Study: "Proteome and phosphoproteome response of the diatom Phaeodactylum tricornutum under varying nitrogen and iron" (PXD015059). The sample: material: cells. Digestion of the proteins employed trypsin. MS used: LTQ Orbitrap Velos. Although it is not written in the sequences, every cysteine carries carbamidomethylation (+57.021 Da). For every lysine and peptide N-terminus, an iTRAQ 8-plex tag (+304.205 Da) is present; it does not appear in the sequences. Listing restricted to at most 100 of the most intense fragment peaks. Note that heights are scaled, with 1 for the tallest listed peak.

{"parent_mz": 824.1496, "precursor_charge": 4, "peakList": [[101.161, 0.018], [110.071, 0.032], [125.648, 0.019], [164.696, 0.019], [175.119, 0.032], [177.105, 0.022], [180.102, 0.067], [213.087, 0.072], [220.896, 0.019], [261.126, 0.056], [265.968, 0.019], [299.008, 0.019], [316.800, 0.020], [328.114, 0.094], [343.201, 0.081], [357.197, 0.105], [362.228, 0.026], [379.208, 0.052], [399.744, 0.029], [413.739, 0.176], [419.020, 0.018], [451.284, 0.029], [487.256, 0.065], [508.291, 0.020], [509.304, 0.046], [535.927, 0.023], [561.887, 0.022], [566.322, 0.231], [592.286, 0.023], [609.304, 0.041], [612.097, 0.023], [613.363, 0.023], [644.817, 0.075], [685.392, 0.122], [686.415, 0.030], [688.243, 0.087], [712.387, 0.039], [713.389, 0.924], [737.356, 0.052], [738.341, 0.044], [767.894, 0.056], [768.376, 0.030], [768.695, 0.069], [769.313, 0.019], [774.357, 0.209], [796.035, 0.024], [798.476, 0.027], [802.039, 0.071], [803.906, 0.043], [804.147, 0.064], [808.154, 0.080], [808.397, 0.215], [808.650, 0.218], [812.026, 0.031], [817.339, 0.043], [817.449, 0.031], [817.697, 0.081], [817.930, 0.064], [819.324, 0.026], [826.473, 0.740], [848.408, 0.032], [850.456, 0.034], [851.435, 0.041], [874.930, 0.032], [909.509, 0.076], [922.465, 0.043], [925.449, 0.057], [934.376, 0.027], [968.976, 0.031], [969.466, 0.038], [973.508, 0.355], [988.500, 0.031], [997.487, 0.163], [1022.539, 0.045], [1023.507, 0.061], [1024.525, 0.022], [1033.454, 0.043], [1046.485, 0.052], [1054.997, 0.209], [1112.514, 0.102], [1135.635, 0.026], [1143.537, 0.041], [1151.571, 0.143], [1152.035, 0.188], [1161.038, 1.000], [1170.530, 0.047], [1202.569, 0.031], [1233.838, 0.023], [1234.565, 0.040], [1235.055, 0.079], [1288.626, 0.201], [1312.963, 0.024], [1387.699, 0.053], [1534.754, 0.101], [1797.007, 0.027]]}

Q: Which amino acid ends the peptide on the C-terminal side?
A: Arginine, R.

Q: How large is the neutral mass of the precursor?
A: The calculation (m/z − 1.00728) × 4 returns 3292.569 Da.

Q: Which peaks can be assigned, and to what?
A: 175.119 (y1) | 379.208 (y3) | 609.304 (y5) | 738.341 (y6) | 851.435 (y7) | 922.465 (y8) | 1023.507 (y9) | 1151.571 (y10) | 1288.626 (y11) | 644.817 (y11(2+)) | 1387.699 (y12) | 1534.754 (y13) | 767.894 (y13(2+)) | 874.930 (y15(2+)) | 925.449 (y16(2+)) | 968.976 (y17(2+)) | 997.487 (y18(2+)) | 1054.997 (y19(2+)) | 1112.514 (y20(2+)) | 1161.038 (y21(2+)) | 774.357 (y21(3+)) | 1234.565 (y22(2+)) | 362.228 (b1) | 509.304 (b2) | 566.322 (b3) | 713.389 (b4) | 826.473 (b5) | 973.508 (b6) | 1046.485 (y19-17(2+)) | 1152.035 (y21-18(2+)) | 909.509 (b6-64) | 685.392 (a4) | 798.476 (a5) | 808.154 (p-64(4+)) | 213.087 (internal-PD) | 261.126 (internal-IM(+15.99)) | 328.114 (internal-PDD) | 110.071 (imm(H))

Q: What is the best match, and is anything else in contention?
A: GFGFIM(+15.99)PDDGSTDVFVHQTAIQ(+0.98)TEGFR 0.95

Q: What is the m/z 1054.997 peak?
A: m/z 1054.997, ion y19(2+), the last 19 residues (DGSTDVFVHQTAIQTEGFR), charge 2+.

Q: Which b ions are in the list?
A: b1, b2, b3, b4, b5 and b6.